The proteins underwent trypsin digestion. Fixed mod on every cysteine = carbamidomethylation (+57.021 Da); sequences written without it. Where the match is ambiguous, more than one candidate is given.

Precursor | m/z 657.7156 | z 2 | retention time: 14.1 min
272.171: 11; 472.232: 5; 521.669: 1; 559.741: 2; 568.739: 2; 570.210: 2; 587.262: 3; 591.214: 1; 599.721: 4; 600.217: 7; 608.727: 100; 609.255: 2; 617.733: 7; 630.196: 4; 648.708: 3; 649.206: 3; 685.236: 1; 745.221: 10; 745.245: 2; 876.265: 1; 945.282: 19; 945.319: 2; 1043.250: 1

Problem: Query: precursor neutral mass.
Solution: The neutral mass is 1313.417 Da, from (m/z − 1.00728) × 2.

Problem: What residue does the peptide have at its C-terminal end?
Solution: R, that is, arginine.

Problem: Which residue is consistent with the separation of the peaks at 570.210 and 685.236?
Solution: For a gap of 115.026, the match is aspartate (D), with residue mass 115.027.

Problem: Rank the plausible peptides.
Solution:
- RDY[+79.9663]DDMS[+79.9663]PR - 0.99

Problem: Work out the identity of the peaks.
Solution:
272.171,y2+
472.232,y4-H3PO4+
521.669,b8-H3PO4++
570.210,y4+
587.262,y5-H3PO4+
608.727,precursor-H3PO4++
630.196,b4+
648.708,precursor-H2O++
649.206,precursor-NH3++
685.236,y5+
745.221,b5+
876.265,b6+
945.282,b7-H3PO4+
945.319,y7-H3PO4+
1043.250,b7+